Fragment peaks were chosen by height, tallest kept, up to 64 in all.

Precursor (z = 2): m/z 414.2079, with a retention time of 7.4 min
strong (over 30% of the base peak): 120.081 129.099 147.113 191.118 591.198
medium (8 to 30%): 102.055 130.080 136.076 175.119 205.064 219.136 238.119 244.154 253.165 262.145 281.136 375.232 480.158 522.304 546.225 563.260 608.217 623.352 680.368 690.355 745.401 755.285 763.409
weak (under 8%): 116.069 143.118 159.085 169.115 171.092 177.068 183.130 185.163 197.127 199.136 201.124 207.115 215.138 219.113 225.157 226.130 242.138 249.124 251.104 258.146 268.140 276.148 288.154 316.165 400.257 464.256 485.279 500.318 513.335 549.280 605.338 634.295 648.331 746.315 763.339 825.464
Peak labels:
* 175.119 = y_1 +R
* 375.232 = y_3 +IS
* 522.304 = y_4 +F
* 623.352 = y_5 +T
* 680.368 = y_6 +G
* 205.064 = b_2 +M[Oxidation]G
* 605.338 = y_5-H2O
* 177.068 = a_2
* 120.081 = F immonium
Assignment: M[Oxidation]GTFISR (0.99)
Molecular formula: C35H58N10O11S; Calculated monoisotopic mass: 826.4007 Da; Precursor mass error: +0.6 ppm; Share of listed intensity explained: 24%; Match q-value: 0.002

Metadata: Proteolytic enzyme: trypsin.